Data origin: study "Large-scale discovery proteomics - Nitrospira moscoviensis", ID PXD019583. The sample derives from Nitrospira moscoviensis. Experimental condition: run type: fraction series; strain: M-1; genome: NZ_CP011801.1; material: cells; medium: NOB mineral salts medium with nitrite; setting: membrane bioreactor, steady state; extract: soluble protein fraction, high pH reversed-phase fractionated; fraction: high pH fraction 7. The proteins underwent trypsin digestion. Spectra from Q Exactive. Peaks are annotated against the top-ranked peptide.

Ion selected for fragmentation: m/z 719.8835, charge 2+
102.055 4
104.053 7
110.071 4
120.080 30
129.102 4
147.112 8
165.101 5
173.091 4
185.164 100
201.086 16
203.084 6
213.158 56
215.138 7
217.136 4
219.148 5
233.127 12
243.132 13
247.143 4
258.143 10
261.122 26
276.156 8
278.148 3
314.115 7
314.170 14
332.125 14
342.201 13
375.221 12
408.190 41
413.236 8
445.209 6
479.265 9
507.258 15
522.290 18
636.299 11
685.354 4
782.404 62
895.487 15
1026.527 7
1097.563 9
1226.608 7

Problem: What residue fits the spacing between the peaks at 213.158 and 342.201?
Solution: The interval measures 129.043 and matches glutamate (E), residue mass 129.043.

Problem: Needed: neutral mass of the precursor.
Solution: Subtract 1.00728 from the m/z and multiply the result by 2: 1437.752 Da.

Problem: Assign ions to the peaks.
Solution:
185.16  a2
782.40  y6
213.16  b2
408.19  internal PYF
120.08  imm. F
261.12  internal PY
522.29  y4
201.09  internal EA
895.49  y7
507.26  internal PYFV
332.13  internal EAM
314.17  internal LEA
243.13  internal LE
342.20  b3
375.22  y3
233.13  internal PY-CO
636.30  internal PYFVE
258.14  y2-H2O
1097.56  y9
413.24  b4
276.16  y2
147.11  y1
104.05  imm. M
1026.53  y8
215.14  internal LE-CO
314.12  internal EAM-H2O
1226.61  y10
203.08  internal AM
445.21  internal LEAM
219.15  internal FV-CO
129.10  y1-H2O
173.09  internal EA-CO
685.35  y5
102.06  imm. E
247.14  internal FV

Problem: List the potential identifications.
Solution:
* VLEAMLPYFVEK: 99%

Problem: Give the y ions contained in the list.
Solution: y1, y2, y3, y4, y5, y6, y7, y8, y9 and y10.

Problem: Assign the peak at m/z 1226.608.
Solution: At m/z 1226.608: y10, corresponding to the last 10 residues (EAMLPYFVEK), charge 1+.

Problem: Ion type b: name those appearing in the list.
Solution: b2, b3 and b4.

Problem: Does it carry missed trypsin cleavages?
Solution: None.